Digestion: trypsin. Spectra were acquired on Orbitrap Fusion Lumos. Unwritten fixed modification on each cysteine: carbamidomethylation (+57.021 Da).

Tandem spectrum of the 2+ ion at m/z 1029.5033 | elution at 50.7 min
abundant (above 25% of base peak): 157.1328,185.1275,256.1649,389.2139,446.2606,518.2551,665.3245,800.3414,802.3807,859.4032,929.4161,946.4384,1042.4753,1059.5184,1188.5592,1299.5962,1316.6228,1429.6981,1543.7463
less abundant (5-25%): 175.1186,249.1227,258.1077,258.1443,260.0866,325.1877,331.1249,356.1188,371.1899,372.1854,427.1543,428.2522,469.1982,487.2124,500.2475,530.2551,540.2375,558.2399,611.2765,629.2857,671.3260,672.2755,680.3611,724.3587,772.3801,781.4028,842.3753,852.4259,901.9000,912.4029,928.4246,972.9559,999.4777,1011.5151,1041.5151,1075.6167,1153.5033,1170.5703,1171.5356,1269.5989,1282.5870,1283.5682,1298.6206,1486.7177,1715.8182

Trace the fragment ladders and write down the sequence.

The 2+ precursor ion, m/z 1029.5033, has neutral mass 2056.992 Da.

y series from the C-terminal end, starting value H2O + H+ (19.018):
y(n) 389.2139: +370.1961 = residues not identified by this step
y(n) 518.2551: +129.0412 = E
y(n) 665.3245: +147.0694 = F
y(n) 802.3807: +137.0562 = H
y(n) 859.4032: +57.0225 = G
y(n) 946.4384: +87.0352 = S
y(n) 1059.5184: +113.0800 = L/I
y(n) 1188.5592: +129.0408 = E
y(n) 1316.6228: +128.0636 = Q
y(n) 1429.6981: +113.0753 = L/I
y(n) 1486.7177: +57.0196 = G
y(n) 1543.7463: +57.0286 = G
Going from the last y ion to the whole peptide (MH+): 514.25 = residues not identified by this step

b ions, from the N-terminus, starting at a proton (1.007):
b2 185.1275: +184.1202 = tentatively A + L/I, order unknown
b3 256.1649: +71.0374 = A
b(n) 629.2857: +373.1208 = residues not identified by this step
b(n) 999.4777: +370.1920 = residues not identified by this step

From b 256.1649, y 1543.7463 and the neutral mass: 259.10 = tentatively C(+57.02) + V, or M + Q, order unknown

That gives {184.1202}A{259.10}GGLQELSGHFE{370.1961}; these steps do not settle the rest. I and L are not distinguished.

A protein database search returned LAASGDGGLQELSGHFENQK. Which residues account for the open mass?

- LA: calculated 184.121, observed 184.1202
- SGD: calculated 259.080, observed 259.10
- NQK: calculated 370.196, observed 370.1961
Total: 2056.981 Da calculated, 2056.992 Da from the precursor.

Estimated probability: 99%
Identified fragments: 157.1328 = a2+, 185.1275 = b2+, 256.1649 = b3+, 258.1077 = int(QE), 258.1443 = y2-NH3+, 260.0866 = int(SGD), 325.1877 = b4-H2O+, 331.1249 = int(ASGD), 371.1899 = int(LQE), 372.1854 = y3-NH3+, 389.2139 = y3+, 500.2475 = y4-H2O+, 518.2551 = y4+, 611.2765 = b8-H2O+, 629.2857 = b8+, 665.3245 = y5+, 724.3587 = b9-H2O+, 772.3801 = y14++, 802.3807 = y6+, 842.3753 = y7-NH3+, 852.4259 = b10-H2O+, 859.4032 = y7+, 928.4246 = y8-H2O+, 929.4161 = y8-NH3+, 946.4384 = y8+, 972.9559 = y19++, 999.4777 = b11+, 1041.5151 = y9-H2O+, 1059.5184 = y9+, 1171.5356 = y10-NH3+, 1188.5592 = y10+, 1298.6206 = y11-H2O+, 1299.5962 = y11-NH3+, 1316.6228 = y11+, 1429.6981 = y12+, 1486.7177 = y13+, 1543.7463 = y14+, 1715.8182 = y16+